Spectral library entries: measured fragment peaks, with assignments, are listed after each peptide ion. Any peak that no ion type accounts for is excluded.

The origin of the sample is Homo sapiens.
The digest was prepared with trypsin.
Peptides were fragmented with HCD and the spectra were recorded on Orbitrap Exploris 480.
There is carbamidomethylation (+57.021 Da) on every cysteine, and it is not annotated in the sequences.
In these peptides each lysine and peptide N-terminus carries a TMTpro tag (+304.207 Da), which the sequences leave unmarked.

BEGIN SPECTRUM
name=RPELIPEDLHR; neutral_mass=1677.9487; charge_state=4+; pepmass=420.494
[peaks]
110.071:386 immonium H
112.087:46 immonium R-NH3
156.593:239 y2++
157.108:33 y1-H2O
158.092:65 y1-NH3
175.119:549 y1
199.108:104 internal-PE-CO
213.135:163 y3++
227.103:97 internal-PE
231.162:51 b1++
251.150:52 internal-LH
294.168:48 y2-H2O
295.151:98 y2-NH3
305.215:31 cleaved tag
312.178:447 y2
340.187:29 internal-PEL
342.130:99 internal-PED
344.209:999 b3++
383.696:53 y6++
400.751:700 b4++
408.236:29 y3-NH3
425.262:294 y3
457.293:699 b5++
523.262:29 y4-NH3
540.289:245 y4
570.342:94 b7++
627.855:184 b8++
651.322:96 y5-H2O
669.332:148 y5
670.385:54 b3-NH3
687.411:59 b3
766.384:152 y6
783.470:41 b4-NH3
800.495:90 b4
885.586:38 a5
913.580:30 b5
END SPECTRUM
Match probability: 99%